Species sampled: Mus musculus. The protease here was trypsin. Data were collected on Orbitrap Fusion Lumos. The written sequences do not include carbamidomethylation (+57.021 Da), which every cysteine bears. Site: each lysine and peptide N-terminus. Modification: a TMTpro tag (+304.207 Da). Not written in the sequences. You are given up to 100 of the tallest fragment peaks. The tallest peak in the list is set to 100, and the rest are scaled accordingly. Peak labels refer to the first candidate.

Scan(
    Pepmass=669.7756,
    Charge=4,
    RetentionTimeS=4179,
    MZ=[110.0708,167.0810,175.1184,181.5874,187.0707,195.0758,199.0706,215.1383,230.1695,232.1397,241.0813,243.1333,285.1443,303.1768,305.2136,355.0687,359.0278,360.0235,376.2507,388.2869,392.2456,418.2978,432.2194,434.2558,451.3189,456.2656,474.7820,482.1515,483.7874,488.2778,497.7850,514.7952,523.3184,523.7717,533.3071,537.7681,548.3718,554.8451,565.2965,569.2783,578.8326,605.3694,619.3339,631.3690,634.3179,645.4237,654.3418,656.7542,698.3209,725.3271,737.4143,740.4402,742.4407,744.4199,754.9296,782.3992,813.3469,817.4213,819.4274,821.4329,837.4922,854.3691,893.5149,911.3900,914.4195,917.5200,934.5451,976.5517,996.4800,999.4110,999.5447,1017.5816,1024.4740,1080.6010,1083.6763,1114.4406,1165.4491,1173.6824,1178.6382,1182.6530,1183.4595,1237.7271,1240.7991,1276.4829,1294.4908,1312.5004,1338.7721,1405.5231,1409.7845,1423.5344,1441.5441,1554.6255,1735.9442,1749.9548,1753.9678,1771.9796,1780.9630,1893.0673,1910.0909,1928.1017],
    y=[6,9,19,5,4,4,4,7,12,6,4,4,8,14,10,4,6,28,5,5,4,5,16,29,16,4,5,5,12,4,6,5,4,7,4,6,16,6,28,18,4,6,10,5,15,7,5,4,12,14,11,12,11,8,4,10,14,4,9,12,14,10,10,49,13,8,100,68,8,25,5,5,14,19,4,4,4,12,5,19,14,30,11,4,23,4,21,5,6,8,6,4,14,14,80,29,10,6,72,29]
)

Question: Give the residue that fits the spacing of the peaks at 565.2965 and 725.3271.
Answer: Measured gap 160.0306 versus residue mass 160.0306: a match to cysteine (C) with carbamidomethylation.

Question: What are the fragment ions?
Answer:
110.07 → Imm-H
175.12 → y1
232.14 → y2
285.14 → y5++
303.18 → y3
305.21 → intact tag
432.22 → y4
434.26 → b1
565.30 → b2
569.28 → y5
656.75 → y12-H3PO4++
698.32 → y6
725.33 → b3
813.35 → y7
854.37 → b4
911.39 → b5
996.48 → a6
999.41 → y9
1024.47 → b6
1114.44 → y10
1183.46 → y11-H3PO4
1312.50 → y12-H3PO4
1441.54 → y13-H3PO4
1554.63 → y14-H3PO4

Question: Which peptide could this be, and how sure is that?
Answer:
1. EMCEGLLEES[+79.9663]DGEDEHEAGR | 99%

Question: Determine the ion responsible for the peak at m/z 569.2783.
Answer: m/z 569.2783 corresponds to y5, i.e. the last 5 residues (HEAGR), charge 1+.